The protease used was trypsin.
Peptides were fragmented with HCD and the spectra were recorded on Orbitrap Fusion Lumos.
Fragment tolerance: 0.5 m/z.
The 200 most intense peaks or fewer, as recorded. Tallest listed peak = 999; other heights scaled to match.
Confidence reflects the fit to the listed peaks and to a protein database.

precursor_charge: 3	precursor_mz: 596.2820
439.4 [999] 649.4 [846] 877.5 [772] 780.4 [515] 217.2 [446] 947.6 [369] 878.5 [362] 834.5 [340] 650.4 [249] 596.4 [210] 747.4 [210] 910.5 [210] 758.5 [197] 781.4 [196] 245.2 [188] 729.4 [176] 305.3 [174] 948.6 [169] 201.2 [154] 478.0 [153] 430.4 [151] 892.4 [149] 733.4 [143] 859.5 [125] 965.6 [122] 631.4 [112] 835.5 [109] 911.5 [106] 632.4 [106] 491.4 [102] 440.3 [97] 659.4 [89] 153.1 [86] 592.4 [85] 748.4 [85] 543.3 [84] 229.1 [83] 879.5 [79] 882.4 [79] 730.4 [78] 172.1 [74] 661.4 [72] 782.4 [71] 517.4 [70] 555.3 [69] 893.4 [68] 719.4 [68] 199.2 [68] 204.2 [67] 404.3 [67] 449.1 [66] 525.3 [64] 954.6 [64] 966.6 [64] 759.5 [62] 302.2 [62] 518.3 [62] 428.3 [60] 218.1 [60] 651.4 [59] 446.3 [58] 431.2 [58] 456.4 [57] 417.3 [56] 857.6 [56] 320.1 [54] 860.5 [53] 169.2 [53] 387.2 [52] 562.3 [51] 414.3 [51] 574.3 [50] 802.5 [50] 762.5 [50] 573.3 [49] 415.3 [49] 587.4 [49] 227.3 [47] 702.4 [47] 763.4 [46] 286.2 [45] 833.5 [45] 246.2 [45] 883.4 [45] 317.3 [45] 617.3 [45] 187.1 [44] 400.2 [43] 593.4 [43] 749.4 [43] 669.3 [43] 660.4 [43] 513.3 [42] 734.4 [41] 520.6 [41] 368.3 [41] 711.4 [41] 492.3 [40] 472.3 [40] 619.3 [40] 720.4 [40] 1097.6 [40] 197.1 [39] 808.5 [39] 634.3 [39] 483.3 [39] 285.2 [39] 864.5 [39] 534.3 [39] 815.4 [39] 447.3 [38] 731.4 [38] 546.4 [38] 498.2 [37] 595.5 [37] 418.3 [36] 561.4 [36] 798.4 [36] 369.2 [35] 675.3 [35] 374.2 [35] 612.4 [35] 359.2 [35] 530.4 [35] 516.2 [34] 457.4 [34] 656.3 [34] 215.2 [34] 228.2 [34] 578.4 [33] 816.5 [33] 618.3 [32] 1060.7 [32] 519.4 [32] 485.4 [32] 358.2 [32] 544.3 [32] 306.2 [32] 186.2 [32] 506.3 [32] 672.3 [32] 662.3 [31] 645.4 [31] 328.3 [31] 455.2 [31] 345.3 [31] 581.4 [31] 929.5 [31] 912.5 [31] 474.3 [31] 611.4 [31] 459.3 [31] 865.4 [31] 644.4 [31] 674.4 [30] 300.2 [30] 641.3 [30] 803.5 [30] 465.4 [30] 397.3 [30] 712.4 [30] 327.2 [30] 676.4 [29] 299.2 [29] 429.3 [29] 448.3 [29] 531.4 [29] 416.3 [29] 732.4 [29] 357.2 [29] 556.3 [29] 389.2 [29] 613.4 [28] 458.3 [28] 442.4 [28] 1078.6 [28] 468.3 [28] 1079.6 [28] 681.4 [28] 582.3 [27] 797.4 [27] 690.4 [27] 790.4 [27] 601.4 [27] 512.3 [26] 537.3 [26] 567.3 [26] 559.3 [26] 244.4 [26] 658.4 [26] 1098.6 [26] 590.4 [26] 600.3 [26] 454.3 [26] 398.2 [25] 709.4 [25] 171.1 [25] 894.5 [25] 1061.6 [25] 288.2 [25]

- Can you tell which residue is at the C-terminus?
  The residue is lysine (K).

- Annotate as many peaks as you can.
  204.2,y2 +GK
305.3,y3 +T
153.1,y3++
404.3,y4 +V
491.4,y5 +S
592.4,y6 +T
649.4,y7 +G
780.4,y8 +M
877.5,y9 +P
439.4,y9++
1097.6,y11 +GY
299.2,b4
428.3,b5 +E
543.3,b6 +D
690.4,b7 +F
747.4,b8 +G
910.5,b9 +Y
631.4,y7-H2O
859.5,y9-H2O
430.4,y9-H2O++
729.4,b8-H2O
892.4,b9-H2O
492.3,y5 M+1
544.3,b6 M+1
593.4,y6 M+1
650.4,y7 M+1
730.4,b8-H2O M+1
748.4,b8 M+1
781.4,y8 M+1
878.5,y9 M+1
893.4,b9-H2O M+1
911.5,b9 M+1
1098.6,y11 M+1

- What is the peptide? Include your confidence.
  AGLGEDFGYPMGTSVTGK, probability 99%

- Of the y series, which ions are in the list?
  y2, y3, y4, y5, y6, y7, y8, y9 and y11.

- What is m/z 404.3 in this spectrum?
  The annotation at m/z 404.3 is y4, which stands for the last 4 residues (VTGK), charge 1+.